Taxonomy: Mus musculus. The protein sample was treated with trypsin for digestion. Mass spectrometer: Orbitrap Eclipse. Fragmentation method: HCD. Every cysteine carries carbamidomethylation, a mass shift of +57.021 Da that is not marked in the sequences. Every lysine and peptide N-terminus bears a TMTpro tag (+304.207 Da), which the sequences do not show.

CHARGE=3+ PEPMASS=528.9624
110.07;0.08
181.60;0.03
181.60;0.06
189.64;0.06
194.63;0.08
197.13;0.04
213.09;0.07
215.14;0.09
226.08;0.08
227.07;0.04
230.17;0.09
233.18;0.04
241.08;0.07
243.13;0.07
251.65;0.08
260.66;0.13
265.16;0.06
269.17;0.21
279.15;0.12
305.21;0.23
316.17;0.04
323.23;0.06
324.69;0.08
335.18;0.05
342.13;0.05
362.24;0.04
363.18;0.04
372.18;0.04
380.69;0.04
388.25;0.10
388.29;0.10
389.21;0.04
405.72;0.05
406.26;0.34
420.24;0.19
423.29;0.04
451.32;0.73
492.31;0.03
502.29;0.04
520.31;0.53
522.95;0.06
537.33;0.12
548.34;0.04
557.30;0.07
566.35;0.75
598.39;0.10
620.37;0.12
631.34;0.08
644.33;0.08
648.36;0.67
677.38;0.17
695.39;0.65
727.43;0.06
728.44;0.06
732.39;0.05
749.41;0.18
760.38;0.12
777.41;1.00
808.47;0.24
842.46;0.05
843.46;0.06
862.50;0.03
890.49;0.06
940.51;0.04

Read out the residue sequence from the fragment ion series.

A neutral mass of 1583.865 Da follows from the precursor at m/z 528.9624 with charge 3+.

With water plus a proton (19.018) as the starting point, the y ladder from the C-terminus reads:
y1 451.32: +432.30 = K(+304.21)
y2 566.35: +115.03 = D
y3 695.39: +129.04 = E
y4 808.47: +113.08 = L/I
Remainder from the last y ion to MH+: 776.40 = a stretch of undetermined residues

We read the b series from the N-terminus, starting from a proton (1.007):
b1 406.26: +405.25 = T with the terminal +304.21
b2 520.31: +114.05 = N
b3 648.36: +128.05 = Q
b4 777.41: +129.05 = E
b5 890.49: +113.08 = L/I
Last b ion to whole peptide (MH+, less water): 676.37 = a stretch of undetermined residues

The sequence assigned to this spectrum is TNQELEDK, and its computed mass is 1583.865 Da. These steps cannot tell L from I.

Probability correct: 99%
Ion assignments:
mz,ion
215.14,int EL-CO
243.13,int EL
305.21,whole tag
406.26,b1
451.32,y1
492.31,a2
502.29,b2-H2O
520.31,b2
548.34,y2-H2O
566.35,y2
620.37,a3
631.34,b3-NH3
648.36,b3
677.38,y3-H2O
695.39,y3
749.41,a4
760.38,b4-NH3
777.41,b4
808.47,y4
862.50,a5
890.49,b5